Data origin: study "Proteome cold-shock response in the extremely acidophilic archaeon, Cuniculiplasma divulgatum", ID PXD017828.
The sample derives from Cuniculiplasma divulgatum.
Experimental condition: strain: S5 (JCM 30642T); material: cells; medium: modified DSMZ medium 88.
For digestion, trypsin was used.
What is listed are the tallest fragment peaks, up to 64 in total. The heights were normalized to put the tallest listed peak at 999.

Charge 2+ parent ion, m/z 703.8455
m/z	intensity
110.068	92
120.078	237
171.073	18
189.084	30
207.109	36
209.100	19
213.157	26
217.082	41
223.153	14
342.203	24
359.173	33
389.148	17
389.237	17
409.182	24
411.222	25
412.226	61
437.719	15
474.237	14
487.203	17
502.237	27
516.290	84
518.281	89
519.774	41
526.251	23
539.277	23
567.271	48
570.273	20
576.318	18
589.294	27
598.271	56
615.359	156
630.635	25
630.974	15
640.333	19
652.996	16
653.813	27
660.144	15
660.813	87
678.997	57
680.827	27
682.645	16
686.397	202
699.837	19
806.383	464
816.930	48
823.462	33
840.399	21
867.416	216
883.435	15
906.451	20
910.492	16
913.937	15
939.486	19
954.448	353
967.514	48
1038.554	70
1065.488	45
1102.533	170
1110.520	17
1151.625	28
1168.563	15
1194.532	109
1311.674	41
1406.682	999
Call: IVEC(+57.02)VPNFSEGR, 0.90
PTMs: carbamidomethylation on C4 | Elemental formula: C60H95N17O20S | Calculated monoisotopic mass: 1405.6660 Da | Bonds covered: 4 of 11 | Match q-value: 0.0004 | From protein: glutamate formimidoyltransferase (CPM_0208, A0A1N5SIF3) | Protein positions: 3-14 | Taxon: Cuniculiplasma divulgatum | Observed mass: 1405.676 Da
What each peak is: 1406.68 = precursor+, 806.38 = y_7+, 1194.53 = y_10+, 1065.49 = y_9+, 502.24 = b_4+, 213.16 = b_2+, 342.20 = b_3+